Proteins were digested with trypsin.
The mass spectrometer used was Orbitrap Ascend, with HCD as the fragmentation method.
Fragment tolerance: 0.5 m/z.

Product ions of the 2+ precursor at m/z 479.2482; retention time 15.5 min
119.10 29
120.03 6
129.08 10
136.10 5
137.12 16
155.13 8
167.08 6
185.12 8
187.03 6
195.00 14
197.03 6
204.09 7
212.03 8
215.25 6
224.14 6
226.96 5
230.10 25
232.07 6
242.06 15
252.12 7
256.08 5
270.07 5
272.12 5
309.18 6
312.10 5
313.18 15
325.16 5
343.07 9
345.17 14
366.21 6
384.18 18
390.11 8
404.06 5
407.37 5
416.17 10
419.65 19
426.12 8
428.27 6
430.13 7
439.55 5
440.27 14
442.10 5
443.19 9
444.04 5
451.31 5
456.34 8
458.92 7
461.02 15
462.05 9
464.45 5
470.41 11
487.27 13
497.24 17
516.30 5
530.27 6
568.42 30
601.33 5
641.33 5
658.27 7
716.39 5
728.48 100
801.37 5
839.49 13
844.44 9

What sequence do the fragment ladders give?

For precursor m/z 479.2482 and charge 2+: neutral mass 956.482 Da.

The y ladder begins at 19.018 (water plus a proton) and is read from the C-terminus:
y ion 155.13: +136.11 = a gap, not read here
y ion 242.06: +86.93 = S
y ion 313.18: +71.12 = A
y ion 384.18: +71.00 = A
y ion 497.24: +113.06 = L/I
y ion 568.42: +71.18 = A
y ion 728.48: +160.06 = C(+57.02)
Step from the last y ion to MH+: 229.01 = maybe D + N, or K/Q + T; order not shown

The b-ion series, read from the N-terminus, with a start of 1.007 (one proton):
b2 230.10: +229.09 = maybe D + N, or K/Q + T; order not shown
b3 390.11: +160.01 = C(+57.02)
b4 461.02: +70.91 = A
b ion 716.39: +255.37 = maybe R + V; order not shown
Step from the last b ion to MH+ less water: 223.09 = a gap, not read here

What the steps support is <gap 229.09>C[Carbamidomethyl]ALAAS<gap 136.11>; they leave the rest open. Leu and Ile weigh the same, so both are written L.

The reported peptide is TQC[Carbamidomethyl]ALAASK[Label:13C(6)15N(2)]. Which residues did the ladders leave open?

- TQ: calculated 229.106, observed 229.09
- K[Label:13C(6)15N(2)]: calculated 136.109, observed 136.11
Whole peptide: calculated 956.484 Da, measured 956.482.

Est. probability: 99%
Peak assignments:
137.12  y1-H2O
155.13  y1
212.03  b2-H2O
224.14  y2-H2O
230.10  b2
242.06  y2
313.18  y3
366.21  y4-H2O
384.18  y4
390.11  b3
443.19  b4-H2O
461.02  b4
470.41  precursor-H2O++
497.24  y5
568.42  y6
716.39  b7
728.48  y7